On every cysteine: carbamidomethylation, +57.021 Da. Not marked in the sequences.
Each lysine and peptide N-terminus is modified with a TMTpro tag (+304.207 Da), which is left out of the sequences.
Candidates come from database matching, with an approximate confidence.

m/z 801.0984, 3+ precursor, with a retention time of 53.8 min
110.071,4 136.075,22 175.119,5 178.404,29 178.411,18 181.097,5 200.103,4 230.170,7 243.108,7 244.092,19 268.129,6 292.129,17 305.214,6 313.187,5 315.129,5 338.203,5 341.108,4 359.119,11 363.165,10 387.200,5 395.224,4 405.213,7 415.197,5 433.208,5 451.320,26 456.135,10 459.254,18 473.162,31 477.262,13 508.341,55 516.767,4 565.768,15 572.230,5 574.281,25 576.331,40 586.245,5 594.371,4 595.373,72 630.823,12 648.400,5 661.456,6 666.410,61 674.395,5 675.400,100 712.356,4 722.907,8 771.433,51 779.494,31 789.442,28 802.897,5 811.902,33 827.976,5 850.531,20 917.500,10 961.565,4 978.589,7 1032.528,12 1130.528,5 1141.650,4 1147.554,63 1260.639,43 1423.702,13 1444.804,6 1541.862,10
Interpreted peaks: y1 at 451.320, y2 at 508.341, y3 at 595.373, y4 at 666.410, y5 at 779.494, y6 at 850.531, y7 at 978.589, y8 at 1141.650, b2 at 477.262, b3 at 576.331, b4 at 675.400, b5 at 789.442, b6 at 917.500, b7 at 1032.528, b8 at 1147.554, b9 at 1260.639, b10 at 1423.702, y4-H2O at 648.400, y7-NH3 at 961.565, b2-H2O at 459.254, b5-H2O at 771.433, b8-NH3 at 1130.528, int QA at 200.103, int NQ at 243.108, int QD at 244.092, int YQ at 292.129, int VVN at 313.187, int QDD at 359.119, int YQA at 363.165, int LYQ at 405.213, int NQDD at 473.162, immonium Y at 136.075, cleaved tag at 305.214
Match: GDVVNQDDLYQALASGK
Est. probability: 99%
Mods: only the fixed ones | Monoisotopic mass: 2400.2782 Da | Observed mass: 2400.273 Da | Order taken from the database: G1-D2

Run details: The sample was obtained from Homo sapiens. For digestion, trypsin was used. The spectra come from Orbitrap Fusion Lumos, and fragmentation was by HCD.